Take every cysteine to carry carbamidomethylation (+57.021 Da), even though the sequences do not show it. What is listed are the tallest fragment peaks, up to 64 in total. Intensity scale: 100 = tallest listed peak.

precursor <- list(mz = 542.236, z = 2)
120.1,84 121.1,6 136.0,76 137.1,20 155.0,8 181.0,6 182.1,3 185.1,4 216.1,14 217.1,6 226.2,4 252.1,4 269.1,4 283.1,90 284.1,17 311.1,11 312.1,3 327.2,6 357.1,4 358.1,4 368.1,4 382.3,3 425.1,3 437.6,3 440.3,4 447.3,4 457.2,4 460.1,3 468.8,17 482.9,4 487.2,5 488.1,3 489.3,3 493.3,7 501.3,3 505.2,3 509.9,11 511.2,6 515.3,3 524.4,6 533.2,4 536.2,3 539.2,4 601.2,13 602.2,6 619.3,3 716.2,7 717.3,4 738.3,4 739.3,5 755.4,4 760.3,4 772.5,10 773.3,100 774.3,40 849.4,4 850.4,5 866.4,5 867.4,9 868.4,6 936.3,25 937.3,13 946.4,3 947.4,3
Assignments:
* 155.0 = y1 +K[Label:13C(6)15N(2)]
* 226.2 = y2 +A
* 327.2 = y3 +T
* 487.2 = y4 +C
* 601.2 = y5 +N
* 716.2 = y6 +D
* 773.3 = y7 +G
* 936.3 = y8 +Y
* 468.8 = y8²⁺
* 311.1 = b2 +FY
* 368.1 = b3 +G
* 755.4 = y7-H2O
* 283.1 = a2
* 136.0 = immonium Y
* 602.2 = y5 M+1
* 717.3 = y6 M+1
* 774.3 = y7 M+1
* 937.3 = y8 M+1
Likeliest peptide: FYGDNCTAK[Label:13C(6)15N(2)]
Match probability: 99%
Modifications: a heavy SILAC label on K9 | Theoretical neutral mass: 1082.4582 Da | Share of listed intensity explained: 57% | Backbone bonds with an ion: 8 of 8 | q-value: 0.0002 | Protein match: LAS seventeen-binding protein 3 (LSB3, P43603) | Taxon: Saccharomyces cerevisiae | Measured neutral mass: 1082.457 Da

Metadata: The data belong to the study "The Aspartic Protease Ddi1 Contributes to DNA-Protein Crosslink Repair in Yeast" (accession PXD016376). Sample species: Saccharomyces cerevisiae. The study asks whether the conserved aspartic protease Ddi1 helps repair DNA-protein crosslinks in budding yeast. Chromatin from yeast lacking WSS1 and DDI1, complemented with either wild-type DDI1 or the protease-dead ddi1-D220A and treated with hydroxyurea, was compared by SILAC proteomics. Conditions of this sample: material: chromatin fraction. Proteins were proteolysed with trypsin. Recorded with HCD fragmentation (instrument: Orbitrap Fusion). Fragments were measured at unit resolution, so match them within 0.5 m/z.